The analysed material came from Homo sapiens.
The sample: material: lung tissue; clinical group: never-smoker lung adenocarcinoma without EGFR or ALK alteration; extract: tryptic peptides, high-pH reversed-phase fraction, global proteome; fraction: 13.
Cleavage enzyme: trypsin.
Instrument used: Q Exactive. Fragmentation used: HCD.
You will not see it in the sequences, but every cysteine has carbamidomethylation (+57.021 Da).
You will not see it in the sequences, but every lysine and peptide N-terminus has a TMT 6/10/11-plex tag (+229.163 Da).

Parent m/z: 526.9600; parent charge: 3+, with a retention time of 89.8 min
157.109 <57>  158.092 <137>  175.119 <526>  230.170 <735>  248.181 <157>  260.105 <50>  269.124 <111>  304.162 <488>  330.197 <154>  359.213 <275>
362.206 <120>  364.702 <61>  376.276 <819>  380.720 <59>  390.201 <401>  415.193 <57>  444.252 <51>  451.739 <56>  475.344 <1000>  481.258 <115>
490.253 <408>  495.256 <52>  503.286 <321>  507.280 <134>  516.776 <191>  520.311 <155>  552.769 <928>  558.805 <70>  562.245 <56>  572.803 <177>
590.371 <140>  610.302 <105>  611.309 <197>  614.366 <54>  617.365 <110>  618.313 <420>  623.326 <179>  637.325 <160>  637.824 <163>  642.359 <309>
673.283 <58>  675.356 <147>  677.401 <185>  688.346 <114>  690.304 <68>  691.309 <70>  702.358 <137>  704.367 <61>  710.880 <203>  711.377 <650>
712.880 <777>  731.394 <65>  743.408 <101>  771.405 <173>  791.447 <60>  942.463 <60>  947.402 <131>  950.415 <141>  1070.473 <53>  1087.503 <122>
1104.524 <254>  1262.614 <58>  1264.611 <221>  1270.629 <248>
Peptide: CLRENSDVK
How sure: 99%
Modified residues: only the fixed ones | Calculated mass: 1577.8601 Da | Precursor error: -1.2 ppm | Source protein: E3 ubiquitin-protein ligase RNF213 (RNF213, Q63HN8) | Residues: 3958-3966 | Residues the ladder does not order: none
What each peak is: 376.276 -> y1 +K | 475.344 -> y2 +V | 590.371 -> y3 +D | 677.401 -> y4 +S | 791.447 -> y5 +N | 390.201 -> b1 +C | 503.286 -> b2 +L | 330.197 -> b3 2+ +R | 451.739 -> b5 2+ +EN | 495.256 -> b6 2+ +S | 1104.524 -> b7 +D | 552.769 -> b7 2+ | 642.359 -> b3-NH3 | 771.405 -> b4-NH3 | 1087.503 -> b7-NH3 | 362.206 -> a1 | 230.170 -> intact tag
Probable co-eluting peptide: EMQLRQEEER, charge 3, m/z 526.27; its peaks: 175.119 -> y1 | 304.162 -> y2 | 490.253 -> b2 | 562.245 -> y4 | 618.313 -> b3 | 690.304 -> y5 | 731.394 -> b4